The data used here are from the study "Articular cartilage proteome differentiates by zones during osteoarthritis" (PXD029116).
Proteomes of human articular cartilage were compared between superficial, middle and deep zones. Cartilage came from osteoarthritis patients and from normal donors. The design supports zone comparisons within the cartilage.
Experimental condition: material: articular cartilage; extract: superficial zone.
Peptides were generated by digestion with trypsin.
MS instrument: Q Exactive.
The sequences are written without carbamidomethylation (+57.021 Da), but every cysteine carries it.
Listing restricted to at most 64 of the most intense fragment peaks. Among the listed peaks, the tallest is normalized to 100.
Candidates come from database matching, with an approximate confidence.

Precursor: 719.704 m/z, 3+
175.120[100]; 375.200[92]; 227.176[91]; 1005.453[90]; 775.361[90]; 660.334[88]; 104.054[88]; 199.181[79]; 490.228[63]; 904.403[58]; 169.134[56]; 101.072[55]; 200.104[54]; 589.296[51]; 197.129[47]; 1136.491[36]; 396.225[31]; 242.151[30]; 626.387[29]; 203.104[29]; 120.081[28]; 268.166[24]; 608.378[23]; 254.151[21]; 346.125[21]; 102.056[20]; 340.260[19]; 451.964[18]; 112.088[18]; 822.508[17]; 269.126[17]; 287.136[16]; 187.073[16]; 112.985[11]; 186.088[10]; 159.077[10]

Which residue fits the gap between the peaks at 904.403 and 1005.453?
Gap: 101.050 | Match: threonine (T) | Residue mass: 101.048

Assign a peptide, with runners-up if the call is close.
ILLQGTPVAQMTEDAVDAER, secure, 99%

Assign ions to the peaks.
175.120: y1 | 375.200: y3 | 227.176: b2 | 1005.453: y9 | 775.361: y7 | 660.334: y6 | 104.054: imm M | 199.181: a2 | 490.228: y4 | 904.403: y8 | 169.134: internal PV-CO | 101.072: imm Q | 200.104: internal AQ | 589.296: y5 | 197.129: internal PV | 1136.491: y10 | 396.225: internal PVAQ | 242.151: internal LQ | 626.387: b6 | 268.166: internal PVA | 608.378: b6-H2O | 346.125: internal TED | 102.056: imm E | 340.260: b3 | 112.088: imm R-NH3 | 822.508: b8 | 287.136: y2-NH3 | 187.073: internal DA | 186.088: internal QG | 159.077: internal GT